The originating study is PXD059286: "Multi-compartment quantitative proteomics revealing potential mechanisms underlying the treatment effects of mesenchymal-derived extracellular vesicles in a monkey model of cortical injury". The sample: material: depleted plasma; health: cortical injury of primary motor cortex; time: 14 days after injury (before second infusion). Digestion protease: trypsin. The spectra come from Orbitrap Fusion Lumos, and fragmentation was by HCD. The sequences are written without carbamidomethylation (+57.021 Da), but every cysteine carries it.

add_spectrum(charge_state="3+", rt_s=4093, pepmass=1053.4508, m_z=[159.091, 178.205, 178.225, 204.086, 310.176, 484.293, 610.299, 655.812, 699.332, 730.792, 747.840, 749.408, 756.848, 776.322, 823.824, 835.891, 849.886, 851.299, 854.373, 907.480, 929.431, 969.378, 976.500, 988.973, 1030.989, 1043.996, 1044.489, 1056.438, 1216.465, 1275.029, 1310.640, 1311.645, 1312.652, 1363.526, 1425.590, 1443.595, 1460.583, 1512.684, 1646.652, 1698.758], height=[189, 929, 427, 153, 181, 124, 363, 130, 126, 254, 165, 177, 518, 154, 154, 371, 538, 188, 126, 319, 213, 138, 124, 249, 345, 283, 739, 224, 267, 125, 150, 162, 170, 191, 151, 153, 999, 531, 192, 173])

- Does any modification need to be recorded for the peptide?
  None.

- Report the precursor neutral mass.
  That works out to 3157.331 Da: (m/z − 1.00728) × 3.

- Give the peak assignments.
  y2	310.176
y4	610.299
y6	854.373
y7	969.378
y8	1056.438
y9	1216.465
y10	1363.526
y11	1460.583
y11(2+)	730.792
y12	1646.652
y12(2+)	823.824
b4	484.293
b6	749.408
b8	907.480
b11	1310.640
b11(2+)	655.812
b12(2+)	699.332
b13	1512.684
b13(2+)	756.848
b14	1698.758
b14(2+)	849.886
b21(2+)	1275.029
b13-H2O(2+)	747.840
immonium W	159.091
b11+i	1311.645
b11+2i	1312.652

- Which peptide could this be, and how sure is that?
  VVERHQSACKDSDWPFCSDEDWNYK (confidence 99%)